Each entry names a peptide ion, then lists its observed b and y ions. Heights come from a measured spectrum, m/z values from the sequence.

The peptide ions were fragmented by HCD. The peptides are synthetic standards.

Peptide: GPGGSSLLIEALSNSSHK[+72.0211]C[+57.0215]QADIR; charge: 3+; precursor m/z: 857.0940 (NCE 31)
  155.0815 : 27 "b2"
  175.1190 : 28 "y1"
  202.1186 : 5 "y3^2+"
  212.1030 : 14 "b3"
  269.1244 : 26 "b4"
  288.2030 : 100 "y2"
  356.1565 : 7 "b5"
  381.6818 : 2 "y6^2+"
  403.2299 : 13 "y3"
  443.1885 : 6 "b6"
  474.2671 : 4 "y4"
  556.2725 : 11 "b7"
  593.7853 : 1 "y9^2+"
  669.3566 : 2 "b8"
  694.3228 : 1 "y11^2+"
  762.3563 : 1 "y6"
  782.4407 : 3 "b9"
  794.3808 : 2 "y13^2+"
  911.4833 : 3 "b10"
  1064.0468 : 3 "y18^2+"
  1084.0260 : 1 "b21^2+"
  1099.5312 : 1 "y8"
  1141.5396 : 4 "b22^2+"
  1179.5895 : 20 "y21^2+"
  1208.1002 : 2 "y22^2+"
  1273.5953 : 1 "y10"

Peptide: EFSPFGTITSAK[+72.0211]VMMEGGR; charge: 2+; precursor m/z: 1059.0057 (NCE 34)
  175.1190 : 8 "y1"
  277.1183 : 5 "b2"
  289.1619 : 20 "y3"
  364.1503 : 3 "b3"
  418.2045 : 10 "y4"
  549.2449 : 11 "y5"
  680.2855 : 27 "y6"
  766.3406 : 2 "b7"
  779.3539 : 21 "y7"
  877.4342 : 6 "y16^2+"
  979.4700 : 23 "y8"
  980.4724 : 6 "b9"
  1050.5071 : 27 "y9"
  1137.5391 : 51 "y10"
  1138.5415 : 18 "b11"
  1238.5868 : 100 "y11"
  1351.6708 : 42 "y12"
  1452.7185 : 19 "y13"
  1509.7400 : 41 "y14"
  1656.8083 : 13 "y15"
  1753.8612 : 12 "y16"
  1840.8932 : 2 "y17"

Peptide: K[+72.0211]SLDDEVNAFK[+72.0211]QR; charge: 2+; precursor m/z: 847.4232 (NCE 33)
  175.1190 : 41 "y1"
  288.1554 : 44 "b2"
  303.1775 : 24 "y2"
  401.2395 : 32 "b3"
  503.2936 : 39 "y3"
  516.2664 : 14 "b4"
  631.2933 : 10 "b5"
  650.3621 : 41 "y4"
  721.3992 : 36 "y5"
  760.3359 : 6 "b6"
  835.4421 : 100 "y6"
  859.4044 : 3 "b7"
  934.5105 : 61 "y7"
  973.4473 : 2 "b8"
  1044.4844 : 3 "b9"
  1063.5531 : 45 "y8"
  1178.5801 : 62 "y9"
  1293.6069 : 79 "y10"
  1406.6910 : 57 "y11"
  1493.7230 : 46 "y12"

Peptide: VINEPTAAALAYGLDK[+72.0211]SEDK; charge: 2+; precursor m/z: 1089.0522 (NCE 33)
  147.1128 : 8 "y1"
  213.1598 : 40 "b2"
  262.1397 : 15 "y2"
  327.2027 : 70 "b3"
  391.1823 : 5 "y3"
  456.2453 : 21 "b4"
  478.2144 : 30 "y4"
  654.3457 : 5 "b6"
  678.3304 : 50 "y5"
  725.3828 : 8 "b7"
  793.3574 : 42 "y6"
  796.4199 : 7 "b8"
  850.4487 : 4 "b16^2+"
  861.4332 : 3 "y16^2+"
  867.4570 : 7 "b9"
  906.4415 : 18 "y7"
  963.4630 : 90 "y8"
  980.5411 : 5 "b10"
  1126.5262 : 95 "y9"
  1197.5634 : 100 "y10"
  1310.6475 : 53 "y11"
  1381.6846 : 56 "y12"
  1452.7217 : 51 "y13"
  1523.7588 : 16 "y14"
  1624.8065 : 11 "y15"
  1721.8593 : 65 "y16"
  1850.9019 : 5 "y17"

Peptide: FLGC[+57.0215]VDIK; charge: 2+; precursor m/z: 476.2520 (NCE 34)
  147.1128 : 33 "y1"
  260.1969 : 42 "y2"
  261.1598 : 13 "b2"
  318.1812 : 2 "b3"
  375.2238 : 17 "y3"
  402.7178 : 1 "y7^2+"
  474.2922 : 10 "y4"
  634.3229 : 7 "y5"
  691.3444 : 100 "y6"
  804.4284 : 26 "y7"

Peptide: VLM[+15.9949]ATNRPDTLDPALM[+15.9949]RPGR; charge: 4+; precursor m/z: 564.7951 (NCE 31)
  165.1002 : 1 "y3^2+"
  175.1190 : 28 "y1"
  213.1598 : 17 "b2"
  232.1404 : 26 "y2"
  360.1952 : 9 "b3"
  373.2105 : 6 "y6^2+"
  381.2097 : 2 "y10^3+"
  453.2346 : 4 "y12^3+"
  457.2555 : 84 "y8^2+"
  507.7555 : 3 "b9^2+"
  514.7689 : 1 "y9^2+"
  571.3110 : 1 "y10^2+"
  609.3161 : 12 "y16^3+"
  621.8348 : 8 "y11^2+"
  632.3297 : 3 "y5"
  632.9951 : 25 "y17^3+"
  682.0070 : 27 "y18^3+"
  719.7016 : 4 "y19^3+"
  727.8746 : 1 "y13^2+"
  745.4138 : 100 "y6"
  756.3798 : 1 "b14^2+"
  899.4767 : 2 "b8"
  913.4705 : 1 "y16^2+"